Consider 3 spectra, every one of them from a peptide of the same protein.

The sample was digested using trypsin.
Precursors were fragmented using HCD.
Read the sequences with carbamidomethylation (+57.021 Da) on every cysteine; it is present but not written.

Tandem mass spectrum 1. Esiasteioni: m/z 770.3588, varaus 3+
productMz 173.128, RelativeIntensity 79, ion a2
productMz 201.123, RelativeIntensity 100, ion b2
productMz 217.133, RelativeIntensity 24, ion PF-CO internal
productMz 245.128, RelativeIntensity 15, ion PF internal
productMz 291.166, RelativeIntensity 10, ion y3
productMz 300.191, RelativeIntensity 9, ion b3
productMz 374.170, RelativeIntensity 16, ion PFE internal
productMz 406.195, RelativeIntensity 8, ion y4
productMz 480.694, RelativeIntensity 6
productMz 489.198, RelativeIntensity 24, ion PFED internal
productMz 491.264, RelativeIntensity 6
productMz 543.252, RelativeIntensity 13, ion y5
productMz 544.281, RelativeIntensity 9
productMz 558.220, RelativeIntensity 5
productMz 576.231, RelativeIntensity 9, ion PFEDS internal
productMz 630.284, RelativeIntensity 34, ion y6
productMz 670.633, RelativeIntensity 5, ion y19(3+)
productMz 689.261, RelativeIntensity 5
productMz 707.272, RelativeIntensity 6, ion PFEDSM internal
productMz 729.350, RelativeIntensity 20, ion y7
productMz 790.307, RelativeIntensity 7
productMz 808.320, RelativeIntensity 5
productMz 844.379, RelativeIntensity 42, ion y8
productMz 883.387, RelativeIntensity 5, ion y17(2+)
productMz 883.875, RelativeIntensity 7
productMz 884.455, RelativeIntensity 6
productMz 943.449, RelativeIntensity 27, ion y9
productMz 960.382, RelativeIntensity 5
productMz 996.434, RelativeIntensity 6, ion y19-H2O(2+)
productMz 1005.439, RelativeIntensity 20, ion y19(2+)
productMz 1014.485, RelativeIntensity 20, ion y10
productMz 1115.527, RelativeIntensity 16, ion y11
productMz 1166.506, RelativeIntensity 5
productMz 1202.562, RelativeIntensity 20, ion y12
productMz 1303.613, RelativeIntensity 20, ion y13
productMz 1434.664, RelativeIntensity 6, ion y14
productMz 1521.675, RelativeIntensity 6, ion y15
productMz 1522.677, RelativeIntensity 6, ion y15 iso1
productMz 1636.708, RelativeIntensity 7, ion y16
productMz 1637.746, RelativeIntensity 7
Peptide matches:
1) TVVPFEDSMTSTAVDVSHDGSK (prob. 99%)

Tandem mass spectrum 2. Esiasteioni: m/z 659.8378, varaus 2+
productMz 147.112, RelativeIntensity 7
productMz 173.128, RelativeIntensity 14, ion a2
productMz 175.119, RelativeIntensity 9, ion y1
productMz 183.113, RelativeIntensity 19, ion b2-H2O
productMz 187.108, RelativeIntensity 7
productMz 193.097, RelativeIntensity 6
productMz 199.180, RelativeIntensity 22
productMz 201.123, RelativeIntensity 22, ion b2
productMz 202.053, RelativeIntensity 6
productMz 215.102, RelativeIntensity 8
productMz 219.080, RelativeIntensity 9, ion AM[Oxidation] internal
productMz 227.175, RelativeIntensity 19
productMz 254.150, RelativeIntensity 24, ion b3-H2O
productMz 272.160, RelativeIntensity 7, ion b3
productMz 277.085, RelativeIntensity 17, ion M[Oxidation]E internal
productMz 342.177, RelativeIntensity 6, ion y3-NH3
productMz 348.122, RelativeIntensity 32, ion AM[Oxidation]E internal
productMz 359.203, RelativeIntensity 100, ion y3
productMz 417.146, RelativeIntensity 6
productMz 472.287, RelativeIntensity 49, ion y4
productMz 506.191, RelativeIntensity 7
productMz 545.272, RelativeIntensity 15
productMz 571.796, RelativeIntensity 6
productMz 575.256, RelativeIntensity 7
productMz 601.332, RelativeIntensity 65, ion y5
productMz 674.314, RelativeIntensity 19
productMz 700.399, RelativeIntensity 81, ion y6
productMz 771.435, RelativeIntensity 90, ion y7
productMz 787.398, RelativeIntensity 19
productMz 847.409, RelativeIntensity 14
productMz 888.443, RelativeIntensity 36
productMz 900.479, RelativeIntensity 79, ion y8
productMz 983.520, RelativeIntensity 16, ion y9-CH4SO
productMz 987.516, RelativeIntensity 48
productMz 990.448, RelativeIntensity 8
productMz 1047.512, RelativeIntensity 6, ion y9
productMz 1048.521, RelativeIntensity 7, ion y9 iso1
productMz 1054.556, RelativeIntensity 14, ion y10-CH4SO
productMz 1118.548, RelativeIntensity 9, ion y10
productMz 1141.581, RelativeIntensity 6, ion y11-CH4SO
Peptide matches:
1) LSAM[Oxidation]EAVEIPSR (prob. 99%)

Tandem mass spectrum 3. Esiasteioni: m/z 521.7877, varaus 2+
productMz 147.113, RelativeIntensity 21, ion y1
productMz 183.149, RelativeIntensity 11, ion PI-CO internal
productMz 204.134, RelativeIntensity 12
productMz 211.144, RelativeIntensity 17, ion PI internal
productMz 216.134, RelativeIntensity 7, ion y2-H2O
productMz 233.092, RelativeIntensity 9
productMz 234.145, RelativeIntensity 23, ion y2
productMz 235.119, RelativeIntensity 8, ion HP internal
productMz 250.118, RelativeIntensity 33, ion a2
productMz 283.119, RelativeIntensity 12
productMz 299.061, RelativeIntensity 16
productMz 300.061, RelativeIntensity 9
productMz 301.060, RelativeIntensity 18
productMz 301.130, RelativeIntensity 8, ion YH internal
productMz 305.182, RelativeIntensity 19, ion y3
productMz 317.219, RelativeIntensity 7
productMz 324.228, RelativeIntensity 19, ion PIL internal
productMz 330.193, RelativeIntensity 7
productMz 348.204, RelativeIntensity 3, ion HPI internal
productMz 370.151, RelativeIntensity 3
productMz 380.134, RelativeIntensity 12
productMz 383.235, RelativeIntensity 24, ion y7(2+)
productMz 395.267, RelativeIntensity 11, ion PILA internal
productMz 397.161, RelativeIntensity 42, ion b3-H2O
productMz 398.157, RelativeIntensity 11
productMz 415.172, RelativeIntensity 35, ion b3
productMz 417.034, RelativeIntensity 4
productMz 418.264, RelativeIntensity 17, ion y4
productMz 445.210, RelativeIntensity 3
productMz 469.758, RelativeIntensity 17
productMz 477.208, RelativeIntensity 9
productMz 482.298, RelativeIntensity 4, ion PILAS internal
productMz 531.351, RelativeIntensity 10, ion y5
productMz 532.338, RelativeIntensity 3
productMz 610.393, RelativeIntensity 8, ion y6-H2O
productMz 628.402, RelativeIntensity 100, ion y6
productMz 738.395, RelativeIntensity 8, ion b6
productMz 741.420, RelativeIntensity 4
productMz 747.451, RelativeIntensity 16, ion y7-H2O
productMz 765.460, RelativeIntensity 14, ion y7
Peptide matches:
1) NYHPILASK (prob. 99%)

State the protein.
Dipeptidyl anminopeptidase (Bd2519, Q6MK90, Bdellovibrio bacteriovorus).

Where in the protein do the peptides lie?
NYHPILASK (193-201), TVVPFEDSMTSTAVDVSHDGSK (224-245), LSAMEAVEIPSR (378-389).

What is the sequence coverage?
The peptides cover 43 of the 659 residues, i.e. 7%.